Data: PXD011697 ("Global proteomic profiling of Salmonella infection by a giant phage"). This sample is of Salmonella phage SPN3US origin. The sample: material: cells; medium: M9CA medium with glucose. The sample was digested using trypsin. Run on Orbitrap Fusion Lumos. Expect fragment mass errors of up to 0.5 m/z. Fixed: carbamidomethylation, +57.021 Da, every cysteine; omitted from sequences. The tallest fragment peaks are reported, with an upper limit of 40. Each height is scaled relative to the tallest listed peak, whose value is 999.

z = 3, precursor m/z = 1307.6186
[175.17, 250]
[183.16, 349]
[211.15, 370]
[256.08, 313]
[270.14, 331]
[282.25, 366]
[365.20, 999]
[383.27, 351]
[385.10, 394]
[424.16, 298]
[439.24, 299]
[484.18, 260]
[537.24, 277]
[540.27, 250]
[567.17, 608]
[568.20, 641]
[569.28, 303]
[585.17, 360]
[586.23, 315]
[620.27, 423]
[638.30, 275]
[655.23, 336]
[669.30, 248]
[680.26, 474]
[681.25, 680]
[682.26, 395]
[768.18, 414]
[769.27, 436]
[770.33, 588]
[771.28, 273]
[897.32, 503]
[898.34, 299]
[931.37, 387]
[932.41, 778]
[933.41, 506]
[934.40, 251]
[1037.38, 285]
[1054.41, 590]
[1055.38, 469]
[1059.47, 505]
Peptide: TPGNATIDVNAPGTPLATLPGDATSYEDNAVENNTTYR (prob. 60%)
Observed mass: 3919.834 Da
Fragment matches:
* 175.17 = y1
* 439.24 = y3
* 540.27 = y4
* 768.18 = y6
* 897.32 = y7
* 256.08 = b3
* 655.23 = b7
* 770.33 = b8
* 1054.41 = b11
* 424.16 = b5-NH3
* 638.30 = b7-NH3
* 1037.38 = b11-NH3 or b22²⁺
* 771.28 = b8 13C
* 898.34 = y7 13C
* 1055.38 = b11 13C